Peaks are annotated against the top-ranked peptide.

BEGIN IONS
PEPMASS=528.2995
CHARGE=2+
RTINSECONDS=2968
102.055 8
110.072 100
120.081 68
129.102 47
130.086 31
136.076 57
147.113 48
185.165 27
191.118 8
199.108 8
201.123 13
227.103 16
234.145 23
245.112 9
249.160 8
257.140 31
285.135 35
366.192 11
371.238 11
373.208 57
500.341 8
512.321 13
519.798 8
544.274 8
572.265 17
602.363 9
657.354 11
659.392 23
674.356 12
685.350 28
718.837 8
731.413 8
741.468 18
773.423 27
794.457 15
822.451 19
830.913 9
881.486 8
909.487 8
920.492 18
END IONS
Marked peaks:
102.055 → Imm-E
120.081 → Imm-F
129.102 → y1-H2O
130.086 → y1-NH3
136.076 → Imm-Y
147.113 → y1
234.145 → y2
512.321 → b4
544.274 → y4
659.392 → b5
794.457 → a6
822.451 → b6
881.486 → y7-H2O
909.487 → b7
Leading candidate: RILEFYSK (almost certain, 98%)
PTMs: none
Chemical formula: C50H78N12O13
Explained intensity: 42%
Bond coverage: 4 of 7
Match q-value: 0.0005
From protein: Protein O-GlcNAcase (Oga, Q9EQQ9)
Observed mass: 1054.584 Da
Order taken from the database: R1-E4

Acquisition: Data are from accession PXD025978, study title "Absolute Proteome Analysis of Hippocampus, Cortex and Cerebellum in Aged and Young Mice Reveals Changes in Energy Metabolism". The origin of the sample is Mus musculus. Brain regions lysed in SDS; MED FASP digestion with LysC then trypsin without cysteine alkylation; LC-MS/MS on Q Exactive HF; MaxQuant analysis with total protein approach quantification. Conditions of this sample: strain: C57BL/10J; extract: SDS lysate, MED FASP LysC and trypsin digest. Peptides were produced with trypsin as the protease. MS/MS on Q Exactive HF, fragmentation by HCD.